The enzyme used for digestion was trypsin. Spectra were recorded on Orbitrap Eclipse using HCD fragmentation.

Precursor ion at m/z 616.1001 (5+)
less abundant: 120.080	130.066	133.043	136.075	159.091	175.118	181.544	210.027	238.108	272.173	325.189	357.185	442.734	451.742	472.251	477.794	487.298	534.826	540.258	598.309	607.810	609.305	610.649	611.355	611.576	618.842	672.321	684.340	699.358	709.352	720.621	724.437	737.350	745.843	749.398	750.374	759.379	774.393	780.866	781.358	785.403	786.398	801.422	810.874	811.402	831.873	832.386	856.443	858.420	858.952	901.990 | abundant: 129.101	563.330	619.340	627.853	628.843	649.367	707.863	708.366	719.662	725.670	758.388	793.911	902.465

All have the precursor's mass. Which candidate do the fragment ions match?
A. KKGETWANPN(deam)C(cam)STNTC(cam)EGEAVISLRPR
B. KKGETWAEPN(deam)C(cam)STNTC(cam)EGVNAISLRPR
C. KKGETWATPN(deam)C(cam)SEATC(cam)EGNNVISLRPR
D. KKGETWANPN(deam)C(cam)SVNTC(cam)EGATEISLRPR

Which one? C, KKGETWATPN(deam)C(cam)SEATC(cam)EGNNVISLRPR. b and y ions with a match: 4 for A, 6 for B, 19 for C and 5 for D.

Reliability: 85%
Could also be: KKGETWATPNC(cam)SEATC(cam)EGNNVISLRPR selected as M+1, probability 5%
Peaks accounted for (top candidate): 175.118 y1, 272.173 y2, 477.794 y8++, 534.826 y9++, 563.330 y10++, 627.853 y11++, 707.863 y12++, 472.251 y12+++, 758.388 y13++, 793.911 y14++, 858.420 y15++, 725.670 y19+++, 129.101 b2++, 801.422 b7, 902.465 b8, 451.742 b8++, 745.843 b13++, 781.358 b14++, 831.873 b15++, 611.355 y5-NH3, 724.437 y6-NH3, 618.842 y11-H2O++, 619.340 y11-NH3++, 699.358 y12-NH3++, 749.398 y13-H2O++, 785.403 y14-NH3++, 357.185 b6-NH3++, 442.734 b8-H2O++, 133.043 imm. C(cam), 159.091 imm. W, 708.366 y12++ isotope